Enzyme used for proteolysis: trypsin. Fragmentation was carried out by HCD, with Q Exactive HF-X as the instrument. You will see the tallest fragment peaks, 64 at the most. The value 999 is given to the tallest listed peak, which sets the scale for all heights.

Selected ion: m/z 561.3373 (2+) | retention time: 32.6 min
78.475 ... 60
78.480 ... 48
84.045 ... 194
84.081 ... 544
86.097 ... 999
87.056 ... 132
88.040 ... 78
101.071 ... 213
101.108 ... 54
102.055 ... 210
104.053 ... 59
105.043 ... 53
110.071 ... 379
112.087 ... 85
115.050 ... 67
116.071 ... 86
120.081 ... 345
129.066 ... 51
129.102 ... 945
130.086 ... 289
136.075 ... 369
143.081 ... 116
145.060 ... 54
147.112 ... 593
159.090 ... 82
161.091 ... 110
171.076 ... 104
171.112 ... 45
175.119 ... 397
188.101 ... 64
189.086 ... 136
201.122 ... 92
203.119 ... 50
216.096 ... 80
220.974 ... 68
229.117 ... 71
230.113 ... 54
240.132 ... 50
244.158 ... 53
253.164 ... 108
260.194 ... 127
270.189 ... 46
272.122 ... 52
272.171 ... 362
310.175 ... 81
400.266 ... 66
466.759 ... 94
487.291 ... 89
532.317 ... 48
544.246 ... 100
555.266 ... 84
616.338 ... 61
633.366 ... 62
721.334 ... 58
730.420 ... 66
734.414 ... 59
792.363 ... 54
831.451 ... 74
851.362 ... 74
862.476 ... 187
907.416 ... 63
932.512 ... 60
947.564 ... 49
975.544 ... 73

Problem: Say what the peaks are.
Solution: y1 = 147.112, y2 = 260.194, b4 = 532.317, b5 = 633.366, b6 = 734.414, b7 = 862.476, b8 = 975.544, y1-H2O = 129.102, y1-NH3 = 130.086, y8-H2O = 947.564, b5-NH3 = 616.338, imm Q-NH3 = 84.045, imm K-NH3 = 84.081, imm L/I = 86.097, imm Q = 101.071, imm K = 101.108, imm R-NH3 = 112.087, imm Y = 136.075

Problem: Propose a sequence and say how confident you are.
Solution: RVYLTTQLK
Confidence in the match: near certain, 98%

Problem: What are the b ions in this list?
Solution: b4, b5, b6, b7 and b8.

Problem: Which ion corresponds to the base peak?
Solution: m/z 86.097, ion imm L/I, the immonium ion of leucine or isoleucine.

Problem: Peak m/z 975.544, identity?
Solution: The peak at m/z 975.544 is b8: the first 8 residues (RVYLTTQL), charge 1+.

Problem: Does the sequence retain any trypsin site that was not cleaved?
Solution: The number of missed sites is 1: after R1.